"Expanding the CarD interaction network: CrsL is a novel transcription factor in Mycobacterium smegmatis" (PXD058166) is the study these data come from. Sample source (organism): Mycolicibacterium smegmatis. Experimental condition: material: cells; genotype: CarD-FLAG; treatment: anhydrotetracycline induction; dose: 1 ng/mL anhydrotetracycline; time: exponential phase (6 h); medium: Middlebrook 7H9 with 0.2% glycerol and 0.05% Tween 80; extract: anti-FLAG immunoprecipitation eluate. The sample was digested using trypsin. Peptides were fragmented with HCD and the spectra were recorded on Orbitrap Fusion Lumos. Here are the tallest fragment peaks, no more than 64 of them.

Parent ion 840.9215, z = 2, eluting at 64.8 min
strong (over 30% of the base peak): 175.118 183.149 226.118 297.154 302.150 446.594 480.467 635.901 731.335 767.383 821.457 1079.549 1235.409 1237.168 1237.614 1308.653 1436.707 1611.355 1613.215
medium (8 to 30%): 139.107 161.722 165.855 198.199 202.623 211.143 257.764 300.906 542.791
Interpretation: FPGAASAEEYWALLR (prob. 99%)
Modifications: none
Formula: C79H113N19O22
Monoisotopic mass: 1679.8308 Da
Precursor mass error: -1.4 ppm
Source protein: Polyketide synthase (pks, Q3L885)
Protein's organism: Mycolicibacterium smegmatis
Measured neutral mass: 1679.828 Da
Stretches of unproven order: S6-A7, Y10-L14
Assignments:
175.118 → y1
226.118 → PGA internal
297.154 → PGAA internal
302.150 → b3
731.335 → b8
767.383 → y14++
821.457 → y6
1079.549 → y8
1237.614 → y10
1308.653 → y11
1436.707 → y13